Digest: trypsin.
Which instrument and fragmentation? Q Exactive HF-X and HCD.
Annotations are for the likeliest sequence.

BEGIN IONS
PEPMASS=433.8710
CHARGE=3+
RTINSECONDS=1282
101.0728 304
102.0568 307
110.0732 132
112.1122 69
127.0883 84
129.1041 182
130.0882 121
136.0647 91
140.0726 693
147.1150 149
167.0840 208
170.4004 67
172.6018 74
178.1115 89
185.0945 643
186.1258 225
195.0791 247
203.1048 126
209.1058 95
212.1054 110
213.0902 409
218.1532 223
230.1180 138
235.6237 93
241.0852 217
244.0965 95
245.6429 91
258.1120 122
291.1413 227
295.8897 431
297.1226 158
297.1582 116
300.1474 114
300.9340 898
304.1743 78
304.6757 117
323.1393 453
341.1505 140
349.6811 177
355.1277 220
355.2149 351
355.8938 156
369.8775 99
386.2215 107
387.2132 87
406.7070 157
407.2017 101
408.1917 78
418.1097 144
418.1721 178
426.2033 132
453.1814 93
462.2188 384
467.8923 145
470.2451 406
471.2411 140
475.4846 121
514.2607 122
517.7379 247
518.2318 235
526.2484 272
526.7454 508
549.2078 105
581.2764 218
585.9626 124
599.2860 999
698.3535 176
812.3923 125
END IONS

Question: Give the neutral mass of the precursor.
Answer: From (m/z − 1.00728) × 3 we get 1298.591 Da.

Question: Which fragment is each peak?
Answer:
147.1150  y1
218.1532  y2
355.2149  y3
178.1115  y3(2+)
470.2451  y4
235.6237  y4(2+)
599.2860  y5
300.1474  y5(2+)
698.3535  y6
349.6811  y6(2+)
812.3923  y7
406.7070  y7(2+)
129.1041  y1-H2O
130.0882  y1-NH3
581.2764  y5-H2O
291.1413  y5-H2O(2+)
462.2188  y8-H2O(2+)
526.2484  y9-H2O(2+)
526.7454  y9-NH3(2+)
213.0902  b2-H2O
341.1505  b3-H2O
102.0568  a1
203.1048  a2
453.1814  EDHA internal
101.0728  immonium Q
110.0732  immonium H

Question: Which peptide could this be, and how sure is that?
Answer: ETQENVEDHAK
Confidence in the match: firm